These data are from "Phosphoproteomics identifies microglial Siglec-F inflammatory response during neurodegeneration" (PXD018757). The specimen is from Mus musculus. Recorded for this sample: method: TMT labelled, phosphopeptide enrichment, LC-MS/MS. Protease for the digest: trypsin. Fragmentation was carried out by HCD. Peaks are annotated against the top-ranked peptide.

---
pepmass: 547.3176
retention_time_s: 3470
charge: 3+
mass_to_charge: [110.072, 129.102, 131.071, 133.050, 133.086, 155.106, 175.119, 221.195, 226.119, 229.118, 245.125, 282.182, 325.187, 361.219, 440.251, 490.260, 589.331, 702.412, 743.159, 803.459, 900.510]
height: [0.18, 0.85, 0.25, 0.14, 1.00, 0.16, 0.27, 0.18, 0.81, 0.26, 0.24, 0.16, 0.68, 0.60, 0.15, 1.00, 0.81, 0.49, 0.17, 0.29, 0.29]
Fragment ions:
175.12	y1+
361.22	y3+
490.26	y4+
589.33	y5+
702.41	y6+
803.46	y7+
900.51	y8+
245.13	y2-NH3+
226.12	internal PQ
229.12	internal VE
325.19	internal VPQ
Best candidate: KVPQVSTPTLVEVSR (0.99)
PTMs: none
Theoretical neutral mass: 1638.9305 Da
Mass error: +0.3 ppm
Intensity explained: 64%
Backbone bonds with an ion: 7 of 14
Residues whose order the peaks leave open: K1-T7, V13-S14